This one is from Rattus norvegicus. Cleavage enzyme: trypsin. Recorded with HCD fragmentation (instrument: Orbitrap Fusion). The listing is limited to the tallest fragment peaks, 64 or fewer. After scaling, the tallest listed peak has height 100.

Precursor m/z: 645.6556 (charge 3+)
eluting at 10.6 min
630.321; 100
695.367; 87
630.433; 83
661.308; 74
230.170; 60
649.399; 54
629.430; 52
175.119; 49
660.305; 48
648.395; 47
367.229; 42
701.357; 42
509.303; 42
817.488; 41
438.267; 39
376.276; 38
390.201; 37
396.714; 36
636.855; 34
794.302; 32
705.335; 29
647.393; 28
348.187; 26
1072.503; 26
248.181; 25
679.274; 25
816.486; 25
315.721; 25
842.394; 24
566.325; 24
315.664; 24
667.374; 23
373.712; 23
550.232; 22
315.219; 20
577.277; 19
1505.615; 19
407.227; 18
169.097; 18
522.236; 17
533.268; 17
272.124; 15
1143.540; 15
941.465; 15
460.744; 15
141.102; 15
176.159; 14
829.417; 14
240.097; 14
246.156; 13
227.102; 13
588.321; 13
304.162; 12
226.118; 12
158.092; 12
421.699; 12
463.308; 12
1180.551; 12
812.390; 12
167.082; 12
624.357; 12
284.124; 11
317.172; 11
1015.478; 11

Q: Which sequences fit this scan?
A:
1) (+229.16)-HAAGEPAGGEQAPASAER 99%

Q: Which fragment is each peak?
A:
158.09	y(1)-NH3
175.12	y(1)
226.12	int PAG
230.17	tag ion
284.12	int GEP
304.16	y(2)
315.66	y(6) 2+
348.19	b(5) 2+
367.23	b(1)
396.71	b(6) 2+
438.27	b(2)
460.74	b(8) 2+
509.30	b(3)
533.27	y(5)
566.33	b(4)
630.32	y(6)
667.37	a(5)
695.37	b(5)
701.36	y(7)
812.39	y(8)-NH3
829.42	y(8)
1015.48	y(10)
1072.50	y(11)
1143.54	y(12)

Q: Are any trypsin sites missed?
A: Missed sites: 0.

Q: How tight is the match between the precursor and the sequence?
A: Theory gives m/z 645.6554; the error is then +0.2 ppm.

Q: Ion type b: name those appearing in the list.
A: b1, b2, b3, b4, b5, b6 and b8.